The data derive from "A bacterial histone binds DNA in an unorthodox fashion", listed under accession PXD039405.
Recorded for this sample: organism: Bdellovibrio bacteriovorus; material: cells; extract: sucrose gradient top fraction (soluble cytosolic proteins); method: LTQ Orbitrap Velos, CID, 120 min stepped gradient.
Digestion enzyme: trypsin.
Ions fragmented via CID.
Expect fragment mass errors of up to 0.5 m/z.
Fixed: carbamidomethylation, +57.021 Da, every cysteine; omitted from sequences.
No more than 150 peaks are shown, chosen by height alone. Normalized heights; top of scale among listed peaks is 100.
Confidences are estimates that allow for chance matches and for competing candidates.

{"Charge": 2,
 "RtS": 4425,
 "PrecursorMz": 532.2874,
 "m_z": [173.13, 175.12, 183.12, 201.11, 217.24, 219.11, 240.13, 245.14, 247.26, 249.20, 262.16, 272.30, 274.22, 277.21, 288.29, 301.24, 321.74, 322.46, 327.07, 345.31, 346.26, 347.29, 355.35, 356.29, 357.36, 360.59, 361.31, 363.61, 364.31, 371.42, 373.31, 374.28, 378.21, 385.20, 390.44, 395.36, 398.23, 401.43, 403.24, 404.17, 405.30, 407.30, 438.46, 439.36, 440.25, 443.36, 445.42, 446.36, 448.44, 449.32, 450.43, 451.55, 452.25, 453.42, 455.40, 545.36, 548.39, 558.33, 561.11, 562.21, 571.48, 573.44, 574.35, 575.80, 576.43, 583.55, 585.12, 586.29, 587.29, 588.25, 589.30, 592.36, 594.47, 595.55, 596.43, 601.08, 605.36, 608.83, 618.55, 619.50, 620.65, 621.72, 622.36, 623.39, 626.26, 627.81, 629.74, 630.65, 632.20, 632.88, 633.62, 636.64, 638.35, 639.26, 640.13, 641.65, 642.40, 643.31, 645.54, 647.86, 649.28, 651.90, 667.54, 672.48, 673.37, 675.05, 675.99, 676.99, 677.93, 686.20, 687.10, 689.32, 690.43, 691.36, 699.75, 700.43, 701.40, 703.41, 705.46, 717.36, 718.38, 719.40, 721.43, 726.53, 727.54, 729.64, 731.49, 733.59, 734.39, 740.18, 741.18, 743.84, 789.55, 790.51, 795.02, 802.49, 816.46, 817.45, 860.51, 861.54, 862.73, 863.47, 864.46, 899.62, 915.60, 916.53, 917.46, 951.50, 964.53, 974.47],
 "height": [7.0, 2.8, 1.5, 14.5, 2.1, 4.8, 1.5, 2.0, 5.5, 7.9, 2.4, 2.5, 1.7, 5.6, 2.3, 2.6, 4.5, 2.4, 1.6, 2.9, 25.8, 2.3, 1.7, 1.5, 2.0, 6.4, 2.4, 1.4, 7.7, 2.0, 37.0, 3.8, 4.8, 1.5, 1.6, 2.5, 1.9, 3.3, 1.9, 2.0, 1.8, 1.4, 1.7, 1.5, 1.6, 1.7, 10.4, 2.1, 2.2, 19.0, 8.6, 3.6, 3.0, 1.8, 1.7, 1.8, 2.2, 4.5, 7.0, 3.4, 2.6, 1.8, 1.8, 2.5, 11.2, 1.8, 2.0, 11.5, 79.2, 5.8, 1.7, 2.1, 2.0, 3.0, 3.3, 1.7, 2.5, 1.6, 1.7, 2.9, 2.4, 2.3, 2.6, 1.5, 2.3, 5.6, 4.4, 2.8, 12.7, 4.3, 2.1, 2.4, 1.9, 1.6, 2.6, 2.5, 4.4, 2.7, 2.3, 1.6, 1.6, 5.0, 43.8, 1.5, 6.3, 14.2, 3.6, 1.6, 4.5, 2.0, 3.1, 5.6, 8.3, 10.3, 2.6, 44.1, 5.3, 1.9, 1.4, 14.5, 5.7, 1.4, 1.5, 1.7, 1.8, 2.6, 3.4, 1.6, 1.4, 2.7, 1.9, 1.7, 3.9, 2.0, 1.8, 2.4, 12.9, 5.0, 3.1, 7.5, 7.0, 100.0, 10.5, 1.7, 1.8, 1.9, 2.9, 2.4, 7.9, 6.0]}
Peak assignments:
mz,ion
373.31,y3 +PEK
587.29,y5 +VD
700.43,y6 +I
863.47,y7 +Y
964.53,y8 +T
201.11,b2 +VT
364.31,b3 +Y
576.43,b5 +IV
691.36,b6 +D
917.46,b8 +PE
346.26,b3-H2O
558.33,b5-H2O
673.37,b6-H2O
173.13,a2
449.32,a4
374.28,y3 M+1
588.25,y5 M+1
701.40,y6 M+1
864.46,y7 M+1
Candidate: VTYIVDPEK (0.99)
Calculated mass: 1062.5597 Da
Error: +0.5 ppm
Intensity explained: 46%
Backbone bonds with an ion: 7 of 8
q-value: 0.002
Stretches of unproven order: P7-E8